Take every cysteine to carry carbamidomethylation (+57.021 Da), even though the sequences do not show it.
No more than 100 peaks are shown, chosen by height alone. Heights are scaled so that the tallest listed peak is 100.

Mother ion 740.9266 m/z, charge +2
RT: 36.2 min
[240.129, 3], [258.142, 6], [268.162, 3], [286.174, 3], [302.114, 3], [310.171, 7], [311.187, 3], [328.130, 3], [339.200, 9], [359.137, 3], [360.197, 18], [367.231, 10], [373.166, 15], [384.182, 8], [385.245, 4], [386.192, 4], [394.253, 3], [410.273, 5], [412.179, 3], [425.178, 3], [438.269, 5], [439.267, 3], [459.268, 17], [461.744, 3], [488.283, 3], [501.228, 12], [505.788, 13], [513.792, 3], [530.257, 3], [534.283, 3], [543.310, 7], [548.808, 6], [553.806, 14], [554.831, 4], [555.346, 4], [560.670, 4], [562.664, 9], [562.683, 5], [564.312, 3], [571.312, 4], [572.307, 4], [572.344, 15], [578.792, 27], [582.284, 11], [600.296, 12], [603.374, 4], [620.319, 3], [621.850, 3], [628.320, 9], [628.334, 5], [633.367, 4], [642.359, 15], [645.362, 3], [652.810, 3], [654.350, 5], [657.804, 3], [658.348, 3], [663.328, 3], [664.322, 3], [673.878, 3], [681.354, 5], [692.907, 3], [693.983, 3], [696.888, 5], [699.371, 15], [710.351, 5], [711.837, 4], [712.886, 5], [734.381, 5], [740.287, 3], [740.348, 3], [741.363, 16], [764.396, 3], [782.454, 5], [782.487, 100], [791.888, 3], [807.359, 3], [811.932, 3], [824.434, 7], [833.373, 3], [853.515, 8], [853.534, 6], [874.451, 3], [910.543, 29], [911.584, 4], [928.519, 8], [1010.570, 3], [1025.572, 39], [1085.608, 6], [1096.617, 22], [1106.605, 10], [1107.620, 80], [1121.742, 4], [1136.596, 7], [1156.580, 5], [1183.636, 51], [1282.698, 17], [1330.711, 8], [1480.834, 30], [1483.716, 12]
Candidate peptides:
1) VVVSADGAPLLVGQR, probability 0.99
Mass error: -1.5 ppm; Share of listed intensity explained: 42%; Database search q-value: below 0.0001; Organism: Caulobacter vibrioides; Neutral mass: 1479.839 Da; Peptide ends: one end was not made by the enzyme; Stretches of unproven order: P9-L10, G13-R15
Ion assignments:
mz,ion
360.197,y3 +GQR
459.268,y4 +V
572.344,y5 +L
782.487,y7 +PL
853.534,y8 +A
910.543,y9 +G
1025.572,y10 +D
1096.617,y11 +A
548.808,y11++
1183.636,y12 +S
1282.698,y13 +V
385.245,b4
571.312,b6 +AD
628.334,b7 +G
699.371,b8 +A
367.231,b4-H2O
438.269,b5-H2O
681.354,b8-H2O
543.310,a6
258.142,internal VSA
286.174,internal VVS
339.200,internal GAPL

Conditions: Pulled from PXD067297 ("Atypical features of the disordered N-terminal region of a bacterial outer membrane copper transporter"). Species sampled: Caulobacter vibrioides NA1000. Digestion of the proteins employed trypsin. Acquisition instrument: timsTOF Pro.